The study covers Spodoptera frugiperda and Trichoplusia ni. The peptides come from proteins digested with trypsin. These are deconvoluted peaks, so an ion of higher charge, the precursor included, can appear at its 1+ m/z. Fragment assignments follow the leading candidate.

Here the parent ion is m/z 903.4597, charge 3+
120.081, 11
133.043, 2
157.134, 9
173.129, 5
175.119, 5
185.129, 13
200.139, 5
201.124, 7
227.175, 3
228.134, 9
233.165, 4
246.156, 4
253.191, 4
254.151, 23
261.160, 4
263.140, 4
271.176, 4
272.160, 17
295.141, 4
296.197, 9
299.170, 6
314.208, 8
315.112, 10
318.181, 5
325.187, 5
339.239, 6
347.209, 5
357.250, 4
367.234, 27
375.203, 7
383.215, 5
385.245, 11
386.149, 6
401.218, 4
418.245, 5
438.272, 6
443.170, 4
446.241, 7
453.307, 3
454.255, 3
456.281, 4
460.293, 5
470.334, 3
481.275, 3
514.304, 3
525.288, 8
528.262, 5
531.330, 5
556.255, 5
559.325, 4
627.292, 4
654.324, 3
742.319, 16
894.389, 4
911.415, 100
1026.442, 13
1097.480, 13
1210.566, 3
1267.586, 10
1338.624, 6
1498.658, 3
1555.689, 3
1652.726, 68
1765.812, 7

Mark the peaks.
  175.12 y1
  246.16 y2
  383.22 y3
  454.26 y4
  525.29 y5
  911.42 y8
  1026.44 y9
  1097.48 y10
  1210.57 y11
  1267.59 y12
  1338.62 y13
  1498.66 y14
  1555.69 y15
  1652.73 y16
  1765.81 y17
  185.13 b2
  272.16 b3
  385.25 b4
  894.39 y8-NH3
  254.15 b3-H2O
  367.23 b4-H2O
  157.13 a2
  357.25 a4
  173.13 internal-LS-CO
  201.12 internal-LS
  227.18 internal-LL
  228.13 internal-GGL
  233.17 internal-LF-CO
  261.16 internal-LF
  296.20 internal-LSL-H2O
  299.17 internal-LAGG
  314.21 internal-LSL
  315.11 internal-PGC[+57.0215]
  318.18 internal-GLF
  375.20 internal-GGLF
  386.15 internal-PGC[+57.0215]A
  443.17 internal-PGC[+57.0215]AG
  556.26 internal-PGC[+57.0215]AGL
  120.08 imm(F)
  133.04 imm(C(cam))

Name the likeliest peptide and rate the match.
{"ALSLLAGGLFLPGC[+57.0215]AGLADPC[+57.0215]EAAHAR": "95%"}

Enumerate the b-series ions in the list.
b2, b3 and b4.